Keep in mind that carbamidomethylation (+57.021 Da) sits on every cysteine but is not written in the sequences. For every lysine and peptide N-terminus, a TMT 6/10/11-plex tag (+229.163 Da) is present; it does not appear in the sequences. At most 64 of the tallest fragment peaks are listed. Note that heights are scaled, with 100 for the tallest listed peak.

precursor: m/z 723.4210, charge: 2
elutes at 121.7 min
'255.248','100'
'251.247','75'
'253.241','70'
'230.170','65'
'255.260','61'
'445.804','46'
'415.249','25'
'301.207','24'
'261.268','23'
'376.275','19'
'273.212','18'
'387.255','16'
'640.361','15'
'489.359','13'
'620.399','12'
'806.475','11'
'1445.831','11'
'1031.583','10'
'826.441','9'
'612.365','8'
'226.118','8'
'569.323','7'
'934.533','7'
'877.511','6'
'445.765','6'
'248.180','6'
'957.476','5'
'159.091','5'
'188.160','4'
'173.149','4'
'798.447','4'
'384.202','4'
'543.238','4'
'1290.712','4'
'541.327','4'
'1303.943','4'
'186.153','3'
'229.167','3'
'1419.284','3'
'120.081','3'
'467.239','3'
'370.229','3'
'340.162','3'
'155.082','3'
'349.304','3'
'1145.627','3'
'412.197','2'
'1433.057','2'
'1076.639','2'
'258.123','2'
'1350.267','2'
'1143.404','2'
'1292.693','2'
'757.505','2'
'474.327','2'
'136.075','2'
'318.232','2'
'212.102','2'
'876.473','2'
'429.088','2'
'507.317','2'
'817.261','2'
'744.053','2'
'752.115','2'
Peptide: ANPGAWMLK
Certainty: firm, 99%
Modified residues: only the fixed ones
Chemical formula: C61[13C]8H110N14[15N]2O15S
Explained intensity: 40%
Cleavages seen: 8 of 8
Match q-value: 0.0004
Precursor neutral mass: 1444.827 Da
Identified fragments: {"376.28": "y1", "489.36": "y2", "620.40": "y3", "806.48": "y4", "877.51": "y5", "934.53": "y6", "1031.58": "y7", "1145.63": "y8", "301.21": "b1", "415.25": "b2", "569.32": "b4", "640.36": "b5", "826.44": "b6", "957.48": "b7", "273.21": "a1", "387.26": "a2", "541.33": "a4", "612.37": "a5", "798.45": "a6", "1445.83": "parent", "226.12": "int(PGA)", "340.16": "int(NPGA)", "412.20": "int(PGAW)", "543.24": "int(PGAWM)", "159.09": "immonium W", "230.17": "tag ion"}

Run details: The material is from Cyprinodon variegatus. The study asks how the synthetic estrogen ethinyl estradiol changes the liver proteome of adult male sheepshead minnow. Fish were exposed to 100 ng/L ethinyl estradiol or a DMSO solvent control for 7 days. Five pools per treatment, each of three fish, were labelled in one TMT10-plex set and split into 8 fractions. Sample conditions: run type: fraction series; material: liver; sex: male; TMT mix: 5 ethinyl estradiol 100 ng/L pools and 5 solvent control (DMSO) pools; time: 7 days exposure. Peptides were produced with trypsin as the protease. Which instrument? LTQ Orbitrap Elite.